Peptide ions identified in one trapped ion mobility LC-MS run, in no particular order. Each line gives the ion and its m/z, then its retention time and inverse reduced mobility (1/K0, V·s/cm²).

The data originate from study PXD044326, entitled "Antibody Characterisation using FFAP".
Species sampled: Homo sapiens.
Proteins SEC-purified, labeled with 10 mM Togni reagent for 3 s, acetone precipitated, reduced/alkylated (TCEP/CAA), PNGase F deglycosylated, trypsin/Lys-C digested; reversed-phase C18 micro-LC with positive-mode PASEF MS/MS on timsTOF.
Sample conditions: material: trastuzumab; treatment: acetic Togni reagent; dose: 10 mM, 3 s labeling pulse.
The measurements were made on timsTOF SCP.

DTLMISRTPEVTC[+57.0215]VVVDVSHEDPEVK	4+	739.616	29.3	0.971
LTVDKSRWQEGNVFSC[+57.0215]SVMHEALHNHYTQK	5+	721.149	24.3	0.936
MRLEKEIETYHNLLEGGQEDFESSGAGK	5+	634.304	27.7	0.838
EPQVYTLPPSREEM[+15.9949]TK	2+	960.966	15.8	1.176
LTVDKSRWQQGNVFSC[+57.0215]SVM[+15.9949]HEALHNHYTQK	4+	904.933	21.7	1.064
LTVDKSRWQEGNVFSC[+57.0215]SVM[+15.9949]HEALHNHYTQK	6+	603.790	21.5	0.845
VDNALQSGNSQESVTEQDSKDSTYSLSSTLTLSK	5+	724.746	24.8	0.972
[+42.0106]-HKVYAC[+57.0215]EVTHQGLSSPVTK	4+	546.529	13.3	0.846
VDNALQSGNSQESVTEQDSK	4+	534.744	12.1	0.823
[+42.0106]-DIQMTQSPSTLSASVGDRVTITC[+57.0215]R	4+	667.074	20.5	0.908
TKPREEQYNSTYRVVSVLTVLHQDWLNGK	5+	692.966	32.8	0.942